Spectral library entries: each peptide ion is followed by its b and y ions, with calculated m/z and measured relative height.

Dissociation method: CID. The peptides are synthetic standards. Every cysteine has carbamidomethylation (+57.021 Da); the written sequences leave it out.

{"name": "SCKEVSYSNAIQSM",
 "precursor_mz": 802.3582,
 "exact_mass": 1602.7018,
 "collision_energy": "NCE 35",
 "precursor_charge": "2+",
 "msms": [[237.090,2.2,"y2"],[248.070,4.3,"b2"],[365.149,26.4,"y3"],[376.165,4.7,"b3"],[471.205,2.8,"b8^2"],[478.233,10.6,"y4"],[505.208,18.7,"b4"],[528.227,2.8,"b9^2"],[549.270,8.9,"y5"],[563.745,7.1,"b10^2"],[604.276,100.0,"b5"],[620.287,19.4,"b11^2"],[663.313,23.4,"y6"],[678.827,19.7,"y12^2"],[684.317,49.3,"b12^2"],[691.308,43.5,"b6"],[727.833,56.1,"b13^2"],[750.345,74.3,"y7"],[854.371,80.3,"b7"],[913.408,29.1,"y8"],[941.403,21.6,"b8"],[1000.440,79.3,"y9"],[1055.446,25.0,"b9"],[1099.509,9.6,"y10"],[1126.483,35.7,"b10"],[1228.551,3.8,"y11"],[1239.567,84.1,"b11"],[1356.646,8.4,"y12"],[1367.626,16.8,"b12"],[1454.658,0.3,"b13"]]}

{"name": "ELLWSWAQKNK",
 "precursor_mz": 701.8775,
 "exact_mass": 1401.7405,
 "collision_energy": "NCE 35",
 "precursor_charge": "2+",
 "msms": [[243.134,17.9,"b2"],[261.156,10.7,"y2"],[294.677,0.1,"y5^2"],[356.218,13.3,"b3"],[389.251,8.4,"y3"],[431.233,2.6,"y7^2"],[517.309,10.1,"y4"],[524.272,50.4,"y8^2"],[542.297,9.3,"b4"],[571.803,9.3,"b9^2"],[580.814,72.3,"y9^2"],[588.346,25.4,"y5"],[628.825,3.0,"b10^2"],[629.329,8.2,"b5"],[637.356,25.9,"y10^2"],[774.426,31.6,"y6"],[815.409,3.9,"b6"],[861.458,100.0,"y7"],[886.446,6.0,"b7"],[1014.504,4.8,"b8"],[1047.537,61.6,"y8"],[1142.599,4.5,"b9"],[1160.621,14.8,"y9"],[1256.642,9.2,"b10"],[1273.705,0.4,"y10"]]}

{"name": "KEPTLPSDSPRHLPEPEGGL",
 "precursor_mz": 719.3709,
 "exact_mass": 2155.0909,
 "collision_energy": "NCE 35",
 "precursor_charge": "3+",
 "msms": [[246.145,0.3,"y3"],[258.145,1.4,"b2"],[285.168,0.2,"b5^2"],[355.198,0.2,"b3"],[375.187,0.1,"y4"],[377.211,0.4,"b7^2"],[456.245,0.4,"b4"],[472.240,13.9,"y5"],[478.240,0.4,"b9^2"],[526.767,0.4,"b10^2"],[569.329,2.3,"b5"],[601.283,2.2,"y6"],[601.320,2.2,"y11^2"],[604.817,0.6,"b11^2"],[644.836,20.5,"y12^2"],[666.382,1.1,"b6"],[673.347,3.3,"b12^2"],[698.336,13.8,"y7"],[702.349,1.7,"y13^2"],[729.889,5.1,"b13^2"],[745.865,0.2,"y14^2"],[753.414,0.4,"b7"],[778.415,2.5,"b14^2"],[794.392,19.1,"y15^2"],[811.420,2.4,"y8"],[842.936,26.7,"b15^2"],[850.934,2.4,"y16^2"],[868.441,7.8,"b8"],[891.463,2.5,"b16^2"],[901.458,3.2,"y17^2"],[948.479,0.7,"y9"],[949.984,100.0,"y18^2"],[955.473,5.1,"b9"],[955.984,9.4,"b17^2"],[984.495,1.3,"b18^2"],[1013.005,5.0,"b19^2"],[1014.505,21.7,"y19^2"],[1052.526,0.2,"b10"],[1104.580,0.2,"y10"],[1201.632,2.9,"y11"],[1208.627,0.1,"b11"],[1288.664,2.7,"y12"],[1403.691,0.1,"y13"],[1458.770,0.1,"b13"],[1490.723,0.1,"y14"],[1587.776,0.8,"y15"],[1700.860,0.1,"y16"]]}

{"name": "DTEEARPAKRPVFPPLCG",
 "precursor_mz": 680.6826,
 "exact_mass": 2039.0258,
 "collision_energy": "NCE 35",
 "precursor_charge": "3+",
 "msms": [[217.082,0.6,"b2"],[236.070,7.0,"y2"],[346.124,0.3,"b3"],[349.154,0.2,"y3"],[435.701,0.2,"b8^2"],[446.207,0.9,"y4"],[475.167,0.7,"b4"],[543.260,10.2,"y5"],[546.204,0.4,"b5"],[577.799,2.2,"b10^2"],[585.826,4.4,"y10^2"],[621.345,1.0,"y11^2"],[626.326,0.7,"b11^2"],[669.871,0.7,"y12^2"],[675.860,0.2,"b12^2"],[690.328,0.5,"y6"],[702.305,0.4,"b6"],[747.922,0.6,"y13^2"],[749.394,22.9,"b13^2"],[783.440,1.6,"y14^2"],[789.396,0.8,"y7"],[797.920,4.5,"b14^2"],[799.358,1.7,"b7"],[846.447,1.3,"b15^2"],[847.962,1.2,"y15^2"],[870.395,0.1,"b8"],[886.449,1.2,"y8"],[902.989,100.0,"b16^2"],[963.007,0.1,"y17^2"],[998.490,0.1,"b9"],[1154.591,0.1,"b10"],[1251.644,0.1,"b11"],[1338.735,0.1,"y12"]]}

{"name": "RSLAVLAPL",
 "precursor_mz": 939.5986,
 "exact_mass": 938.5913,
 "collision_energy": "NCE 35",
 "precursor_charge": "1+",
 "msms": [[300.192,1.3,"y3"],[357.224,4.1,"b3"],[413.276,0.7,"y4"],[428.262,11.6,"b4"],[512.344,0.9,"y5"],[527.330,18.7,"b5"],[583.381,0.7,"y6"],[640.414,46.1,"b6"],[696.465,0.9,"y7"],[711.451,100.0,"b7"],[783.497,1.0,"y8"],[808.504,21.6,"b8"]]}

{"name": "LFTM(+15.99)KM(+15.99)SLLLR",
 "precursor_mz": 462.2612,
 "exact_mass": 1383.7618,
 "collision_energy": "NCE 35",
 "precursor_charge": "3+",
 "msms": [[175.119,1.2,"y1"],[201.147,3.7,"y3^2"],[261.160,15.0,"b2"],[288.203,5.2,"y2"],[301.205,1.0,"y5^2"],[362.207,3.2,"b3"],[374.723,3.4,"y6^2"],[392.690,2.3,"b6^2"],[401.287,20.2,"y3"],[436.206,4.3,"b7^2"],[438.770,1.7,"y7^2"],[492.748,9.5,"b8^2"],[509.243,1.1,"b4"],[512.288,3.6,"y8^2"],[514.371,5.8,"y4"],[549.290,3.5,"b9^2"],[562.812,100.0,"y9^2"],[601.403,5.7,"y5"],[636.346,13.9,"y10^2"],[637.338,4.8,"b5"],[748.439,0.5,"y6"],[784.373,0.1,"b6"],[871.405,1.0,"b7"],[876.534,0.2,"y7"],[984.489,0.3,"b8"],[1097.573,0.1,"b9"]]}

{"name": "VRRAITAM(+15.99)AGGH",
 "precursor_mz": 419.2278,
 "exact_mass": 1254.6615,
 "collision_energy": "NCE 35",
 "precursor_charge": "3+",
 "msms": [[156.077,29.1,"y1"],[171.082,0.1,"y4^2"],[206.643,2.4,"b3^2"],[213.098,4.6,"y2"],[242.161,1.7,"b4^2"],[244.600,1.1,"y5^2"],[256.177,0.5,"b2"],[270.120,3.7,"y3"],[280.118,1.3,"y6^2"],[298.703,1.5,"b5^2"],[330.642,1.1,"y7^2"],[341.157,8.1,"y4"],[349.227,3.0,"b6^2"],[384.746,2.0,"b7^2"],[412.278,1.2,"b3"],[458.263,5.0,"b8^2"],[483.315,0.8,"b4"],[488.192,4.7,"y5"],[493.782,2.5,"b9^2"],[500.753,3.8,"y10^2"],[522.293,10.3,"b10^2"],[550.803,100.0,"b11^2"],[596.399,1.1,"b5"],[660.277,2.1,"y7"],[697.447,0.1,"b6"],[768.484,0.2,"b7"],[773.361,0.5,"y8"],[844.398,0.3,"y9"]]}

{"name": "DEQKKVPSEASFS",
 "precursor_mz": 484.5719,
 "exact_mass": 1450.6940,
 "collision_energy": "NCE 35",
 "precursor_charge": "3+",
 "msms": [[245.077,2.0,"b2"],[251.119,0.6,"b4^2"],[253.118,2.4,"y2"],[315.166,0.9,"b5^2"],[340.150,0.6,"y3"],[364.701,6.5,"b6^2"],[373.135,1.3,"b3"],[411.187,2.8,"y4"],[413.227,2.4,"b7^2"],[476.243,9.6,"y9^2"],[501.230,0.8,"b4"],[521.264,1.3,"b9^2"],[540.230,0.9,"y5"],[540.290,0.9,"y10^2"],[556.783,2.5,"b10^2"],[600.299,13.0,"b11^2"],[604.320,3.1,"y11^2"],[627.262,2.1,"y6"],[629.325,2.2,"b5"],[673.833,100.0,"b12^2"],[724.315,0.6,"y7"],[728.394,4.0,"b6"],[823.383,0.2,"y8"],[825.446,0.1,"b7"],[912.479,0.1,"b8"],[951.478,0.1,"y9"],[1079.573,0.1,"y10"],[1199.590,0.1,"b11"]]}

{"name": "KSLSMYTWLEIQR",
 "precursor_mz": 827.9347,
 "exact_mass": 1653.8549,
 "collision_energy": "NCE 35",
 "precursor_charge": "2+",
 "msms": [[303.178,6.2,"y2"],[329.218,3.8,"b3"],[406.205,0.7,"b7^2"],[416.250,30.0,"b4"],[416.262,30.0,"y3"],[473.261,0.3,"y7^2"],[499.244,2.0,"b8^2"],[545.304,44.8,"y4"],[547.291,12.9,"b5"],[620.308,1.0,"b10^2"],[620.313,1.0,"y9^2"],[658.388,43.3,"y5"],[710.354,25.2,"b6"],[720.371,1.5,"y11^2"],[763.887,7.5,"y12^2"],[811.402,23.4,"b7"],[844.468,59.3,"y6"],[945.515,88.6,"y7"],[997.481,13.2,"b8"],[1108.579,100.0,"y8"],[1110.565,19.8,"b9"],[1239.608,52.2,"b10"],[1239.619,52.2,"y9"],[1326.651,44.2,"y10"],[1352.692,9.4,"b11"],[1439.735,25.1,"y11"],[1480.750,13.2,"b12"],[1526.767,37.2,"y12"]]}

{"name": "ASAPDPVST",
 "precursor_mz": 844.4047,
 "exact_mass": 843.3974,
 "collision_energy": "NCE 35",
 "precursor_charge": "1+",
 "msms": [[306.166,0.2,"y3"],[327.166,1.2,"b4"],[403.219,36.2,"y4"],[442.193,4.5,"b5"],[518.246,1.3,"y5"],[539.246,1.1,"b6"],[615.298,100.0,"y6"],[638.314,66.1,"b7"],[686.336,37.2,"y7"],[725.346,31.8,"b8"],[773.368,1.3,"y8"]]}

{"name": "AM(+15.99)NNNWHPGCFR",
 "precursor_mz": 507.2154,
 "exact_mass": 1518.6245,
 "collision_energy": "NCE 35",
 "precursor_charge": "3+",
 "msms": [[161.597,0.1,"y2^2"],[175.119,0.7,"y1"],[219.080,4.2,"b2"],[270.123,0.1,"y4^2"],[318.650,5.3,"y5^2"],[322.187,0.2,"y2"],[333.123,1.6,"b3"],[387.179,4.8,"y6^2"],[447.166,1.4,"b4"],[480.219,13.2,"y7^2"],[482.218,1.1,"y3"],[491.203,2.1,"b8^2"],[537.240,7.0,"y8^2"],[539.240,1.5,"y4"],[561.209,1.4,"b5"],[594.262,8.3,"y9^2"],[636.292,15.6,"y5"],[651.283,100.0,"y10^2"],[673.264,1.8,"b11^2"],[724.801,3.1,"y11^2"],[747.288,1.0,"b6"],[773.351,1.5,"y6"],[884.347,1.2,"b7"],[959.430,0.3,"y7"],[1038.421,0.1,"b9"],[1073.473,0.1,"y8"]]}

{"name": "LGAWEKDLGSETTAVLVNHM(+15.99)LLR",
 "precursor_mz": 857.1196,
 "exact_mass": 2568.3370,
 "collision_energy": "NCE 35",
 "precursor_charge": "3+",
 "msms": [[242.150,0.3,"b3"],[288.203,3.9,"y2"],[343.187,4.2,"b6^2"],[343.194,4.2,"y5^2"],[400.216,11.5,"y6^2"],[401.287,5.9,"y3"],[428.229,6.6,"b4"],[449.750,4.6,"y7^2"],[457.243,4.1,"b8^2"],[506.292,8.8,"y8^2"],[529.269,7.4,"b10^2"],[548.323,12.2,"y4"],[557.272,12.1,"b5"],[591.345,4.5,"y10^2"],[593.791,4.9,"b11^2"],[641.869,10.1,"y11^2"],[644.314,12.5,"b12^2"],[685.367,35.0,"b6"],[685.381,35.0,"y5"],[692.392,10.2,"y12^2"],[694.838,9.9,"b13^2"],[730.357,22.0,"b14^2"],[756.914,9.4,"y13^2"],[779.891,28.3,"b15^2"],[799.424,53.1,"y6"],[800.394,70.5,"b7"],[800.430,70.5,"y14^2"],[828.941,60.6,"y15^2"],[836.433,100.0,"b16^2"],[885.483,27.1,"y16^2"],[885.967,27.1,"b17^2"],[898.493,44.0,"y7"],[913.478,27.8,"b8"],[942.989,38.3,"b18^2"],[942.996,38.3,"y17^2"],[970.499,8.8,"b9"],[1007.044,52.8,"y18^2"],[1011.518,50.7,"b19^2"],[1011.577,50.7,"y8"],[1057.531,9.2,"b10"],[1071.565,30.6,"y19^2"],[1110.645,19.2,"y9"],[1141.578,8.5,"b21^2"],[1164.604,15.8,"y20^2"],[1181.682,10.3,"y10"],[1186.574,13.4,"b11"],[1198.120,10.9,"b22^2"],[1228.634,7.1,"y22^2"],[1282.730,2.9,"y11"],[1287.622,5.2,"b12"],[1383.778,1.3,"y12"],[1388.669,2.0,"b13"],[1459.706,7.8,"b14"],[1512.820,0.3,"y13"],[1558.775,4.5,"b15"],[1671.859,2.1,"b16"],[1770.927,2.4,"b17"],[1884.970,1.6,"b18"],[1884.985,1.6,"y17"]]}

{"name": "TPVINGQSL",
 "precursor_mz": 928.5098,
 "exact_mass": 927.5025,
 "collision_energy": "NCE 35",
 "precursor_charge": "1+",
 "msms": [[298.176,15.4,"b3"],[347.193,4.3,"y3"],[404.214,2.7,"y4"],[411.260,25.8,"b4"],[518.257,32.6,"y5"],[525.303,56.1,"b5"],[582.325,27.9,"b6"],[631.341,71.6,"y6"],[710.383,100.0,"b7"],[730.409,11.9,"y7"],[797.415,73.2,"b8"],[827.462,10.3,"y8"]]}